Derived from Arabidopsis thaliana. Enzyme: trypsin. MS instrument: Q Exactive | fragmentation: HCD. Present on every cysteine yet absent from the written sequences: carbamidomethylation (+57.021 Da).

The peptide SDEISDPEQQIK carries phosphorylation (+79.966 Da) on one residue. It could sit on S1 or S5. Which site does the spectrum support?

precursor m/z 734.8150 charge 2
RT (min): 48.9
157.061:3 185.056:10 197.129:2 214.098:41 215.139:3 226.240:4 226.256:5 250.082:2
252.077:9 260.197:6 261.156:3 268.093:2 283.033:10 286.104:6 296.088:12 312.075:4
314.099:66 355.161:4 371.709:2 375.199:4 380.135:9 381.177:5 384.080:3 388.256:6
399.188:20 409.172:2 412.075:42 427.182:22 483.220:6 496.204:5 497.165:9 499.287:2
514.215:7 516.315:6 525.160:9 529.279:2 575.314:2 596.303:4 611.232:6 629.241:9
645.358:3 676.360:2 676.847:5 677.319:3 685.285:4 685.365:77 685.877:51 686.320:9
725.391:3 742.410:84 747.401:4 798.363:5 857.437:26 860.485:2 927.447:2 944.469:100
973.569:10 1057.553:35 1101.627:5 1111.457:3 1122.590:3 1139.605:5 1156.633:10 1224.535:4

The modification is on S1: S[Phospho]DEISDPEQQIK. b3 at 412.075, y8 at 944.469 and y9 at 1057.553: consistent with S1, not with S5.

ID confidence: 99%
Annotated peaks: b2-H3PO4 = 185.056, y2 = 260.197, b2 = 283.033, b3-H3PO4 = 314.099, int. PEQ = 355.161, y6^2 = 371.709, a3 = 384.080, y3 = 388.256, b3 = 412.075, b4-H3PO4 = 427.182, int. PEQQ = 483.220, a4 = 497.165, y4-NH3 = 499.287, b5-H3PO4 = 514.215, y4 = 516.315, b4 = 525.160, y9^2 = 529.279, int. PEQQI = 596.303, b6-H3PO4 = 629.241, y5 = 645.358, y6 = 742.410, y7 = 857.437, y8-NH3 = 927.447, y8 = 944.469, y9 = 1057.553, b10-H3PO4 = 1111.457, b11-H3PO4 = 1224.535